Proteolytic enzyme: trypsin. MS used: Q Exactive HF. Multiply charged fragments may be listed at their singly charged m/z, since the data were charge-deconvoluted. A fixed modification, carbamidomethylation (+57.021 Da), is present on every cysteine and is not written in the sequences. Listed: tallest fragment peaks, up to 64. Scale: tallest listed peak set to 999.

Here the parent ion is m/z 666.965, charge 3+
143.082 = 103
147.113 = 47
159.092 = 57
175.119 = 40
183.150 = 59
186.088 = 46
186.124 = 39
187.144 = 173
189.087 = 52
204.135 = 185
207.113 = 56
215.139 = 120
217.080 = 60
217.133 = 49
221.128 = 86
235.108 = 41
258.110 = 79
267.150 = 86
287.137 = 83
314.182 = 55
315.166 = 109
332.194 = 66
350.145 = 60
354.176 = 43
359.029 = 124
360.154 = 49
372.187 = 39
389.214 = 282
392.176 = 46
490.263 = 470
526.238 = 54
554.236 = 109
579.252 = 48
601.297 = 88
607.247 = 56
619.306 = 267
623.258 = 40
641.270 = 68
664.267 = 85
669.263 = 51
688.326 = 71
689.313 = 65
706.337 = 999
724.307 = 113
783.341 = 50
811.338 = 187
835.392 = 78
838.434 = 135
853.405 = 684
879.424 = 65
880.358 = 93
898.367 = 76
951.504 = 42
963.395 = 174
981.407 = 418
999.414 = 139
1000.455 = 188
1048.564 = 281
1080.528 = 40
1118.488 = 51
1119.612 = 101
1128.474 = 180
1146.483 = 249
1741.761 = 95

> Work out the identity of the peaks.
y1 147.11
y2 204.14
y3 332.19
y4 389.21
y5 490.26
y6 619.31
y7 706.34
y8 853.41
y16 1741.76
b2 143.08
b3 258.11
b6 607.25
b7 664.27
b8 811.34
b9 898.37
b10 999.41
b11 1146.48
y2-H2O 186.12
y3-H2O 314.18
y3-NH3 315.17
y4-NH3 372.19
y6-H2O 601.30
y7-H2O 688.33
y7-NH3 689.31
y8-H2O 835.39
b9-H2O 880.36
b10-H2O 981.41
b11-H2O 1128.47
a6 579.25
a8 783.34
a11 1118.49
internal GQ 186.09
internal ST 189.09
internal FS-CO 207.11
internal FS 235.11
internal TGQ 287.14
internal PDH 350.15
internal PDHGF 554.24
internal PDHGFS 641.27

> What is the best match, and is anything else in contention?
AADPDHGFSTFFSETGQGK [almost certain]

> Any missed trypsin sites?
No missed cleavages.